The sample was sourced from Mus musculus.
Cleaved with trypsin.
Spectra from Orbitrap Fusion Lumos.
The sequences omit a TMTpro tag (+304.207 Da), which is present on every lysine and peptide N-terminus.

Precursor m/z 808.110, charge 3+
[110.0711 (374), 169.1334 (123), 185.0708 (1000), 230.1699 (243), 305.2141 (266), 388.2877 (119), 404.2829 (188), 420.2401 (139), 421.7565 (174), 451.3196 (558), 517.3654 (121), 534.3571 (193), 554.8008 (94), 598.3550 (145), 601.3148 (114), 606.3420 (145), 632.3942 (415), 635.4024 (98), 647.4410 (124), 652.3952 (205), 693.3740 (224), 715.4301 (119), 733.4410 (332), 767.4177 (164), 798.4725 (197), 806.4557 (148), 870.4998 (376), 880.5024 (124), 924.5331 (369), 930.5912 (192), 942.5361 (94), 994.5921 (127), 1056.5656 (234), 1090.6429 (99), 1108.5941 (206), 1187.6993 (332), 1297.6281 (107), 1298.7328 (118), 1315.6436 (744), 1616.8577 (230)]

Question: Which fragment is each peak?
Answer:
| m/z | ion |
|---|---|
| 451.3196 | y1 +K |
| 598.3550 | y2 +M(+15.99) |
| 798.4725 | y4 +SL |
| 994.5921 | y6 +PV |
| 404.2829 | b1 +V |
| 517.3654 | b2 +L |
| 632.3942 | b3 +D |
| 733.4410 | b4 +T |
| 870.4998 | b5 +H |
| 1056.5656 | b7 +AD |
| 1315.6436 | b10 +SGD |
| 534.3571 | y2-CH4SO |
| 647.4410 | y3-CH4SO |
| 930.5912 | y6-CH4SO |
| 1090.6429 | y7-NH3 |
| 715.4301 | b4-H2O |
| 1297.6281 | b10-H2O |
| 110.0711 | imm(H) |
| 305.2141 | cleaved tag |

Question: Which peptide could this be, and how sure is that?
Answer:
1. VLDTHADSGDLPVSLM(+15.99)K (very strong, 99%)

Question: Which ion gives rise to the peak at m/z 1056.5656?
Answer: m/z 1056.5656 is due to b7, that is, the first 7 residues (VLDTHAD), charge 1+.